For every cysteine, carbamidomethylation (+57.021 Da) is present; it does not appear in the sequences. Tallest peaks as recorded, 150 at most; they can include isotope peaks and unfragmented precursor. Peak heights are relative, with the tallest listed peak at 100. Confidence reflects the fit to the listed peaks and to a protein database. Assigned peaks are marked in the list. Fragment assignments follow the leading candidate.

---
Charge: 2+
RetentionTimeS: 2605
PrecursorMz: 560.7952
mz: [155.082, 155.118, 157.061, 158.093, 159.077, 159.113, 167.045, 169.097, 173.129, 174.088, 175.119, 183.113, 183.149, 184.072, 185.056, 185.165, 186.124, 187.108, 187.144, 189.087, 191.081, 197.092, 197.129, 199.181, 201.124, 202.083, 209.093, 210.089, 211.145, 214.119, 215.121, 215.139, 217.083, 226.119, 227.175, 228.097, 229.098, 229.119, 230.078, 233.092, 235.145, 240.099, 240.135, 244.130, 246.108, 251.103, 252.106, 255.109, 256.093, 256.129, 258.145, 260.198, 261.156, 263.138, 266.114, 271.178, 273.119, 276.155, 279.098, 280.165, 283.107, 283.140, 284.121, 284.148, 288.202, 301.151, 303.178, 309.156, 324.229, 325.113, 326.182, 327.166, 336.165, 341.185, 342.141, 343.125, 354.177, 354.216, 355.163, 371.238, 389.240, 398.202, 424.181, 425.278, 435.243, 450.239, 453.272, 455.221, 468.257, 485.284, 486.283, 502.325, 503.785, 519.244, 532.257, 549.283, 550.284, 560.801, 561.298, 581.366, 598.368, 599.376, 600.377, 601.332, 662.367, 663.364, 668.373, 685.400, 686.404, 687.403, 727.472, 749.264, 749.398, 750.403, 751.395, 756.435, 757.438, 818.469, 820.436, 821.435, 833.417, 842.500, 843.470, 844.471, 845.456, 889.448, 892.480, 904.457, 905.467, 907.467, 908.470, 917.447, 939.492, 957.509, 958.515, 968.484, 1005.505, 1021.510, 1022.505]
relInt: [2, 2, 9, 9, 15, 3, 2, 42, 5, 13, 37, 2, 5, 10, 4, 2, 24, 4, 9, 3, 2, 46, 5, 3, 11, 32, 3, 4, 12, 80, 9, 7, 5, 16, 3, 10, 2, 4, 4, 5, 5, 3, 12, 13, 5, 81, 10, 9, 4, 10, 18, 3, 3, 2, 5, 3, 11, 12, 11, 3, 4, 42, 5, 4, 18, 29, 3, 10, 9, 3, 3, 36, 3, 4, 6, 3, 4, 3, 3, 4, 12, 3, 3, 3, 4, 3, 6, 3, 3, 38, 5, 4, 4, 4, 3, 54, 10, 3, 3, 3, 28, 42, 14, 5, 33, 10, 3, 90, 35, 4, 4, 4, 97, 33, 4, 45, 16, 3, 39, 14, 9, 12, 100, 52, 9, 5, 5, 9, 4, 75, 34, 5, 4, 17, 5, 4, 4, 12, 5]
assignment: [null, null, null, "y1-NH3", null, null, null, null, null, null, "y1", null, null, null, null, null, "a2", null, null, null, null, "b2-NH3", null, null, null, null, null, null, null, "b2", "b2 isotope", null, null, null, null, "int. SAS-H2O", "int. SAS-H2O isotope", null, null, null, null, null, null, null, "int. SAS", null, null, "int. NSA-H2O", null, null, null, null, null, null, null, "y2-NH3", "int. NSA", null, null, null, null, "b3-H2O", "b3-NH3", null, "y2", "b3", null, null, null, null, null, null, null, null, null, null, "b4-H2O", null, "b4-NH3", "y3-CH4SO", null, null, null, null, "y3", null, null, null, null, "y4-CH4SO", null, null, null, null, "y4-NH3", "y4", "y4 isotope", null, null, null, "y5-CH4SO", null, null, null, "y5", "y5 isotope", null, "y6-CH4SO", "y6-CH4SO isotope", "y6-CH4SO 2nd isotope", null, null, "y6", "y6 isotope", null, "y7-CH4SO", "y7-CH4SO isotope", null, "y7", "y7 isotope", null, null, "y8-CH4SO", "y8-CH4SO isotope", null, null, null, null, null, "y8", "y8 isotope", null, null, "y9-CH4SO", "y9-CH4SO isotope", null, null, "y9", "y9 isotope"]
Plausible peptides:
1. VNSASINM[Oxidation]LR	0.99
Elemental formula: C45H81N15O16S
Calculated monoisotopic mass: 1119.5706 Da
Mass error: +4.6 ppm
Backbone bonds with an ion: 9 of 9
Neutral mass: 1119.576 Da
Order taken from the database: none

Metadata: The enzyme used for digestion was trypsin. Acquisition instrument: Q Exactive.